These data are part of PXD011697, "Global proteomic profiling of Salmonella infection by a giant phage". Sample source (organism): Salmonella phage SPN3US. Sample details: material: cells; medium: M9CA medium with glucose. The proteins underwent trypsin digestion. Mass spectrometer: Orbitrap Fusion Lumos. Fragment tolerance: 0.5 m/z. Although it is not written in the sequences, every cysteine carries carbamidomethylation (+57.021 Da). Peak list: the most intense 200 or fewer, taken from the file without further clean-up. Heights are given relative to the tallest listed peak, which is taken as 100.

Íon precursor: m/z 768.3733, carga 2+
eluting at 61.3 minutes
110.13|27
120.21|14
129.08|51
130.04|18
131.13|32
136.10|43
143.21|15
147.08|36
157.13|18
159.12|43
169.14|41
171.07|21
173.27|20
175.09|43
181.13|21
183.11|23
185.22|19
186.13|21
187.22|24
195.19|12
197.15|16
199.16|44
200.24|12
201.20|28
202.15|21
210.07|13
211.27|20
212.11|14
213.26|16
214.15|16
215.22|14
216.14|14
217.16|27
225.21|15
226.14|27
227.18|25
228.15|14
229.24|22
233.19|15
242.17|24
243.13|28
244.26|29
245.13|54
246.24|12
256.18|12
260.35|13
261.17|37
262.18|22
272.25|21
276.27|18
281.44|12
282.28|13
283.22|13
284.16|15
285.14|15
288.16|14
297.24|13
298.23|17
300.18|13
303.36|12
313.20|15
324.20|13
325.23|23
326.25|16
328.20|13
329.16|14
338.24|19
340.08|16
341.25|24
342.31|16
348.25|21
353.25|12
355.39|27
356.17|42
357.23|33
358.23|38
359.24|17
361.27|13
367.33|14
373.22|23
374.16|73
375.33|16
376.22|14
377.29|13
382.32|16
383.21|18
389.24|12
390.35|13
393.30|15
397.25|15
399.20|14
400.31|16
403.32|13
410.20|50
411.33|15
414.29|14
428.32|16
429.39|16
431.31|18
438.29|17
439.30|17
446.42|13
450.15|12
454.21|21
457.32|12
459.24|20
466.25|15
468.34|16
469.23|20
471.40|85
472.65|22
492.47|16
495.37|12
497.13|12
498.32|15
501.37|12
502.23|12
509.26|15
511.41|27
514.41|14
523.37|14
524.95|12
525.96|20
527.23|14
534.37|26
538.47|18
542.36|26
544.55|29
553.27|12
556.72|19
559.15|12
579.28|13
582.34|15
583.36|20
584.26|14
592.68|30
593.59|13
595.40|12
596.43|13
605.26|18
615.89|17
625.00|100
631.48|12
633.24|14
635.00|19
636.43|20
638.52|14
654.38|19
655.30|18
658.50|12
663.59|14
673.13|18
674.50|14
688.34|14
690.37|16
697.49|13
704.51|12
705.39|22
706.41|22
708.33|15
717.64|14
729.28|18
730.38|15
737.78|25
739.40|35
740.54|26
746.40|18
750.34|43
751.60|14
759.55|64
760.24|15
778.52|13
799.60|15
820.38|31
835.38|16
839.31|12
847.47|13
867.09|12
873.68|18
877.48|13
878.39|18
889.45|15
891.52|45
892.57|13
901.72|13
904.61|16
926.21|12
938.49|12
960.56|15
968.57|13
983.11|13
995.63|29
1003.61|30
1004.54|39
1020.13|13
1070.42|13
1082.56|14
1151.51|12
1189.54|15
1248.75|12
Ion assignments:
y1 +K	147.08
y2 +N	261.17
y3 +L	374.16
y4 +P	471.40
y5 +A	542.36
y6 +Y	705.39
y7 +D	820.38
y8 +A	891.52
y9 +L	1004.54
y10 +M(+15.99)	1151.51
y11(2+) +P	625.00
b2 +SA	159.12
b3 +E	288.16
y1-H2O	129.08
y2-H2O	243.13
y3-H2O	356.17
a2	131.13
parent-H2O(2+)	759.55
Y immonium	136.10
y3 iso1	375.33
y8 iso1	892.57
Top hit: SAEPM(+15.99)LADYAPLNK, 0.99
Modified residues: oxidation on M5
Molecular formula: C67H106N16O23S
Cleavages seen: 12 of 13
Measured neutral mass: 1534.732 Da
Residues the ladder does not order: S1-A2